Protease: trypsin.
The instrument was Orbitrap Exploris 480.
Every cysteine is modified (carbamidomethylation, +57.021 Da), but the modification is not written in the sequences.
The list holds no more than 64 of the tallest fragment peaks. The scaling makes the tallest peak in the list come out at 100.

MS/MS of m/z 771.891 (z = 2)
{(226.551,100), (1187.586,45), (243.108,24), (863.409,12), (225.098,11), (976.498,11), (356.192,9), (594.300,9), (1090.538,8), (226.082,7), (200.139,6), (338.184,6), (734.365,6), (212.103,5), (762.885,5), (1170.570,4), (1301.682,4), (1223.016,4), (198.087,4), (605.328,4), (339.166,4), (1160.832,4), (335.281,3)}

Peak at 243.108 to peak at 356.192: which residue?
Observed 113.084, residue mass 113.084, matched to leucine or isoleucine (L/I).

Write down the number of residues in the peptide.
Its length is 13 residues.

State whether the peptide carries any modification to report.
None to report.

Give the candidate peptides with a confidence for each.
QNLPNLEESTIER
Conf.: 99%
Also possible: none

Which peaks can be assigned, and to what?
int(PN) 212.10, b2-H2O 225.10, b2-NH3 226.08, b2 243.11, b3-H2O 338.18, b3-NH3 339.17, b3 356.19, y10++ 594.30, y5 605.33, y6 734.37, precursor-H2O++ 762.89, y7 863.41, y8 976.50, y9 1090.54, y10-NH3 1170.57, y10 1187.59

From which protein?
Transketolase (DAEQUDRAFT_731391, A0A165MB99, Daedalea quercina), residues 531 to 543; the same sequence is also encoded elsewhere (other genes: 1).

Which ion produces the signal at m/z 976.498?
That peak, m/z 976.498, is y8: the last 8 residues (LEESTIER), charge 1+.